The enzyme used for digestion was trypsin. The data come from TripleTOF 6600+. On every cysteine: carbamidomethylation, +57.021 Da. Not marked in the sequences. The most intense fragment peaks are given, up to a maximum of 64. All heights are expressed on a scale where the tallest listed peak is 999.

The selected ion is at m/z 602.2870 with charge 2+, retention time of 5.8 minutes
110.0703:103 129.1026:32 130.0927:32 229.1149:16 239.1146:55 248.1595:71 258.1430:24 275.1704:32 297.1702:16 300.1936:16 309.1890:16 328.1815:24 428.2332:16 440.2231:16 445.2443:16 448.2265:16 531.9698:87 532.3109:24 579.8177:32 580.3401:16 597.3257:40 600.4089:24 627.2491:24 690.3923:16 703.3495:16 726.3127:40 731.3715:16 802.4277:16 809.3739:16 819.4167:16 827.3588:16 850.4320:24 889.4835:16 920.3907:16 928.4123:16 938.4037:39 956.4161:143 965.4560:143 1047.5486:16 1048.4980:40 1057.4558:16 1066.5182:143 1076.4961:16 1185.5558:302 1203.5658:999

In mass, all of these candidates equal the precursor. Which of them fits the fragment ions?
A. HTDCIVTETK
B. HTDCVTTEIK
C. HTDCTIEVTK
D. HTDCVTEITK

Choice A (HTDCIVTETK). Count the b and y ions that match: 11 for A, 6 for B, 8 for C and 8 for D.

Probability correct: 99%
Annotated peaks: y2 = 248.1595 | y6 = 690.3923 | y7 = 850.4320 | y8 = 965.4560 | y9 = 1066.5182 | b2 = 239.1146 | b5 = 627.2491 | b6 = 726.3127 | b7 = 827.3588 | b8 = 956.4161 | b9 = 1057.4558 | y1-H2O = 129.1026 | y9-H2O = 1048.4980 | b7-H2O = 809.3739 | b8-H2O = 938.4037 | a8 = 928.4123 | precursor = 1203.5658 | imm. H = 110.0703